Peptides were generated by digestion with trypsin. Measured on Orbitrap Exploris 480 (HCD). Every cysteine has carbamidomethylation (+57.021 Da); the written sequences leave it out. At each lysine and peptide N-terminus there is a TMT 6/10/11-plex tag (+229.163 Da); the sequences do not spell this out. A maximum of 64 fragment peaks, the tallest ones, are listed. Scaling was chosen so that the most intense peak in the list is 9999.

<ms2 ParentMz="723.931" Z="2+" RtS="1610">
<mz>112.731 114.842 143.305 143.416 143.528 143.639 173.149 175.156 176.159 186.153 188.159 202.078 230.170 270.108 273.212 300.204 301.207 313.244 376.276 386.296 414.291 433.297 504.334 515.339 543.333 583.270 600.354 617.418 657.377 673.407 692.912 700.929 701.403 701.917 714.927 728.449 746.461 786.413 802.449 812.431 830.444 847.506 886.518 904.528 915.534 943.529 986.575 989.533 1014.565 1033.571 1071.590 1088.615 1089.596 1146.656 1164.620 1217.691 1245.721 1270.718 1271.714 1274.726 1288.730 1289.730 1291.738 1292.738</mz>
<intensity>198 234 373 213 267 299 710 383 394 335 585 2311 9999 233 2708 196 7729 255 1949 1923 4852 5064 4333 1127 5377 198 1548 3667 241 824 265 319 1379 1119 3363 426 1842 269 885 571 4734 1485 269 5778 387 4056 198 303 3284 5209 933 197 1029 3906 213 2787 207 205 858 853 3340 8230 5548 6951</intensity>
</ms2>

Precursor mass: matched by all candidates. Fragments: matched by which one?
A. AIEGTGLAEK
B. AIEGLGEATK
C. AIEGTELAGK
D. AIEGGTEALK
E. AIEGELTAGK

The answer is C, AIEGTELAGK. b and y ion matches: 12 for A, 10 for B, 18 for C, 11 for D and 14 for E.

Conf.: 0.99
Labelled peaks: intact tag at 230.170 | a1 at 273.212 | b1 at 301.207 | y1 at 376.276 | a2 at 386.296 | b2 at 414.291 | y2 at 433.297 | y3 at 504.334 | a3 at 515.339 | b3 at 543.333 | b4 at 600.354 | y4 at 617.418 | a5 at 673.407 | b5 at 701.403 | parent-H2O++ at 714.927 | y5-H2O at 728.449 | y5 at 746.461 | a6 at 802.449 | b6-H2O at 812.431 | b6 at 830.444 | y6 at 847.506 | y7-H2O at 886.518 | y7 at 904.528 | a7 at 915.534 | b7 at 943.529 | a8 at 986.575 | b8 at 1014.565 | y8 at 1033.571 | b9 at 1071.590 | y9 at 1146.656